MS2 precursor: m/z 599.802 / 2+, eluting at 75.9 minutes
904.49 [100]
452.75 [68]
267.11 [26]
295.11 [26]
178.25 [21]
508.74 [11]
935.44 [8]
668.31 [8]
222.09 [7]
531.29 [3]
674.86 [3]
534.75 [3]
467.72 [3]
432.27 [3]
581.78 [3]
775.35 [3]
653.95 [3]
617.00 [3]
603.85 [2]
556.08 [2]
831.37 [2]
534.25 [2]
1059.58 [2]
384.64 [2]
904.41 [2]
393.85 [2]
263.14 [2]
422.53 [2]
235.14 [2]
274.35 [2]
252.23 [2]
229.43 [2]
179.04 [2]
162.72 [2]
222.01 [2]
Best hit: MYPYIYHVL
Confidence in the match: 99%
Bonds covered: 4 of 8 | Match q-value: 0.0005 | From protein: Constitutive coactivator of PPAR-gamma-like protein 2 (FAM120C, Q9NX05) | Taxon: Homo sapiens | Precursor neutral mass: 1197.589 Da
Fragment assignments:
267.11	a2
295.11	b2
452.75	y7++
531.29	y4
534.25	b8++
668.31	b5
831.37	b6
904.49	y7

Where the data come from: Organism(s): Homo sapiens. Experimental condition: material: CD34-enriched hematopoietic progenitor cells from mobilized blood; clinical group: benign (no hematological malignancy); extract: HLA class I peptides (W6/32 immunoaffinity); method: nano-LC-MS/MS, Orbitrap Fusion Lumos, CID, positive. Measurement was carried out with no protease digestion. Ion dissociation was performed by CID.